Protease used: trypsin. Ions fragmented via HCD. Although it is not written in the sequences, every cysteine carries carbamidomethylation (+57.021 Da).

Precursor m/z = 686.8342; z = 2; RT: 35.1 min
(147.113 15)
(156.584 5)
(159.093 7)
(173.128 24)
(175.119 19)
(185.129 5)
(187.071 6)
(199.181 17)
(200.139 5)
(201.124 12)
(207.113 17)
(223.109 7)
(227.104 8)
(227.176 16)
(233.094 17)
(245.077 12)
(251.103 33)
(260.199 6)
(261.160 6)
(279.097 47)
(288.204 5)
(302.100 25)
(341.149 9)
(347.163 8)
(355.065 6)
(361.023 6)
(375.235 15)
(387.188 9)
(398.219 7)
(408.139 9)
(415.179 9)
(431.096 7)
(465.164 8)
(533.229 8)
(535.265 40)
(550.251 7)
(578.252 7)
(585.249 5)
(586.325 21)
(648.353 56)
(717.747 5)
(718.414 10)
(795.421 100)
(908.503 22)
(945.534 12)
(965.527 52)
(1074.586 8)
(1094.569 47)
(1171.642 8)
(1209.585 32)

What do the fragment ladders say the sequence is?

Taking the precursor at m/z 686.8342 with its charge of 2+, we get a neutral mass of 1371.654 Da.

Reading the y ions from the C-terminus, with water plus a proton (19.018) as the start:
y1 175.119: +156.101 = R
y2 288.204: +113.085 = L/I
y3 375.235: +87.031 = S
y4 535.265: +160.030 = C(+57.02)
y5 648.353: +113.088 = L/I
y6 795.421: +147.068 = F
y7 908.503: +113.082 = L/I
y8 965.527: +57.024 = G
y9 1094.569: +129.042 = E
y10 1209.585: +115.016 = D
Remainder from the last y ion to MH+: 163.08 = Y

For the b series, read from the N-terminus and start from a proton (1.007):
b2 279.097: +278.090 = perhaps D + Y, or F + M, or M + M(+15.99) (order unknown)
b3 408.139: +129.042 = E
b4 465.164: +57.025 = G
b5 578.252: +113.088 = L/I

Peptide match YDEGLFLCSLR; calc. mass 1371.649 Da. The masses do not tell L from I, so that choice is not read from the ladders.

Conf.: 99%
Annotation: 173.128 [int. SL-CO]; 175.119 [y1]; 187.071 [int. EG]; 201.124 [int. SL]; 245.077 [int. DE]; 251.103 [a2]; 261.160 [int. LF]; 279.097 [b2]; 288.204 [y2]; 302.100 [int. DEG]; 375.235 [y3]; 398.219 [y6++]; 408.139 [b3]; 465.164 [b4]; 535.265 [y4]; 550.251 [a5]; 578.252 [b5]; 648.353 [y5]; 795.421 [y6]; 908.503 [y7]; 965.527 [y8]; 1094.569 [y9]; 1209.585 [y10]